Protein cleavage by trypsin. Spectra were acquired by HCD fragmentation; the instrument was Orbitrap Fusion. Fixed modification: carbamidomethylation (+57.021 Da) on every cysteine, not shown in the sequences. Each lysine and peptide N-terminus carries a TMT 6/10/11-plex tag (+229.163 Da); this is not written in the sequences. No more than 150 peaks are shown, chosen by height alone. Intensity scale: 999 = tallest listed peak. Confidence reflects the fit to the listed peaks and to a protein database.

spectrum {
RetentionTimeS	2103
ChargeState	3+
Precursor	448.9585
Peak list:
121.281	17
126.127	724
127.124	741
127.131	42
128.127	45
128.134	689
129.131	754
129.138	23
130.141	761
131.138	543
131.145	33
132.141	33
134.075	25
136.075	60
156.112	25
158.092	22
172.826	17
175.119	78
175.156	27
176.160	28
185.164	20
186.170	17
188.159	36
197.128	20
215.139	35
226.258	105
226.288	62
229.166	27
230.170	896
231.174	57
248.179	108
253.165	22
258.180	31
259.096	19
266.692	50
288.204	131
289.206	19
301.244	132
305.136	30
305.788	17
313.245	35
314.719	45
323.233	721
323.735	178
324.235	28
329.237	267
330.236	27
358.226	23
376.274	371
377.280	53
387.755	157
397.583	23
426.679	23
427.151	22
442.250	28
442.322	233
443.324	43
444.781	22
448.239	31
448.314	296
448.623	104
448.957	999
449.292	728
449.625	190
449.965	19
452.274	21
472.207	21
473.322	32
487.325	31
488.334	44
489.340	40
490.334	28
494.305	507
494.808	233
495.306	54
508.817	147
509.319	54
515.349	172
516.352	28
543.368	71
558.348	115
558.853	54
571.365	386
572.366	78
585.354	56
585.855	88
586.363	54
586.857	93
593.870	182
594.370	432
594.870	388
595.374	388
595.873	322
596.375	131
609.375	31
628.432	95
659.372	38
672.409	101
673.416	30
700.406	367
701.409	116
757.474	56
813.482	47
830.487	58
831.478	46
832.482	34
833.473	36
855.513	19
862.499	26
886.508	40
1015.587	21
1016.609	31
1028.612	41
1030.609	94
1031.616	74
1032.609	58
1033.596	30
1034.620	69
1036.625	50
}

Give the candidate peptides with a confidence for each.
* VIEELRK [probable]
* VLEELRK [outside chance]
Mass alone cannot separate the I and L versions.

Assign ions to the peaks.
126.13 reporter ion, 127.12 reporter ion, 127.13 reporter ion, 128.13 reporter ion, 128.13 reporter ion, 129.13 reporter ion, 129.14 reporter ion, 130.14 reporter ion, 131.14 reporter ion, 131.15 reporter ion, 132.14 reporter ion M+1, 230.17 tag ion, 231.17 tag ion M+1, 258.18 y2-NH3++, 266.69 y2++, 301.24 a1, 314.72 y3-NH3++, 323.23 y3++, 323.74 y3++ M+1, 324.24 y3++ M+2, 329.24 b1, 376.27 y1, 377.28 y1 M+1, 387.76 y4++, 442.32 b2, 443.32 b2 M+1, 448.96 parent+++, 449.29 parent+++ M+1, 449.63 parent+++ M+2, 452.27 y5++, 508.82 y6++, 509.32 y6++ M+1, 515.35 y2-NH3, 516.35 y2-NH3 M+1, 543.37 a3, 571.37 b3, 572.37 b3 M+1, 628.43 y3-NH3, 672.41 a4, 673.42 a4 M+1, 700.41 b4, 701.41 b4 M+1, 757.47 y4-NH3, 813.48 b5, 886.51 y5-NH3

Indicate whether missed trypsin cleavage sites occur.
The peptide has 1, after R6.

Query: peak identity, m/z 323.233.
It is y3++ at m/z 323.233: the last 3 residues (LRK), charge 2+.

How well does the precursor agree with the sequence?
We calculate m/z 448.9587, so the error is -0.4 ppm.

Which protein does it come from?
General transcription and DNA repair factor IIH helicase subunit XPD (ERCC2, P18074), residues 83 to 89 (not unique: other genes encoding it, 1).